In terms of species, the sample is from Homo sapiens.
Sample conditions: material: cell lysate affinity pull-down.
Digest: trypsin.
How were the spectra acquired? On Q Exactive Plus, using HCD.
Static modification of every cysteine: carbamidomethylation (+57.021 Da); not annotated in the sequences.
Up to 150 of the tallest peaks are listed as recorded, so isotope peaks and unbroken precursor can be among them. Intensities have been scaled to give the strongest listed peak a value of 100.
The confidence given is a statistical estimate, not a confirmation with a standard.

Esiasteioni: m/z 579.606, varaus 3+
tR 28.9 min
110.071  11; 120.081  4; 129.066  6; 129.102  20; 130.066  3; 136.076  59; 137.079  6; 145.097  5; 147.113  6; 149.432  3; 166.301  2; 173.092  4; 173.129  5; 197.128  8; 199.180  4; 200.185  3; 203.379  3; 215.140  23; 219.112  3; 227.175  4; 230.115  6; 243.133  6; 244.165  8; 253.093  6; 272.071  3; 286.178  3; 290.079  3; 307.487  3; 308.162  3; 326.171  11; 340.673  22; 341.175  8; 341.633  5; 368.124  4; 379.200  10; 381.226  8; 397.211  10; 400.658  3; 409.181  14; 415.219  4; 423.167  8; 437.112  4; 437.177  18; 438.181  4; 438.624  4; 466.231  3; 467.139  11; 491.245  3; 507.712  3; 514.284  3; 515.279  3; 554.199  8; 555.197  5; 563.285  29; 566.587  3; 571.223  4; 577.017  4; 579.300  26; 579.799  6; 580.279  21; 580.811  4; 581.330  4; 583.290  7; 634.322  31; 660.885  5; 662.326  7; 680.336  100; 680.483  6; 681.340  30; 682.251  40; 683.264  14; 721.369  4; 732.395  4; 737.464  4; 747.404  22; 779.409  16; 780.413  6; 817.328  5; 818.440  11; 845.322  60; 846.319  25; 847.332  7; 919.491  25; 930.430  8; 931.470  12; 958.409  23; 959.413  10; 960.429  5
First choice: HDWDQYLVPSDHPK
Certainty: 99%
Molecular formula: C79H109N21O24 | Calculated mass: 1735.7954 Da | Cleavages seen: 10 of 13 | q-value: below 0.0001 | From protein: Programmed cell death protein 7 (PDCD7, Q8N8D1)
Assignments:
110.07,imm H
129.10,y1-H2O+
136.08,imm Y
137.08,imm Y iso1
147.11,y1+
197.13,int. VP
244.17,y2+
253.09,b2+
340.67,y6++
341.18,y6++ iso1
341.63,b5++
381.23,y3+
423.17,b6++
437.18,int. PSDH
438.18,int. PSDH iso1
554.20,b4+
555.20,b4+ iso1
583.29,y5+
662.33,y6-H2O+
680.34,y6+
681.34,y6+ iso1
682.25,b5+
779.41,y7+
780.41,y7+ iso1
817.33,a6+
845.32,b6+
846.32,b6+ iso1
958.41,b7+
959.41,b7+ iso1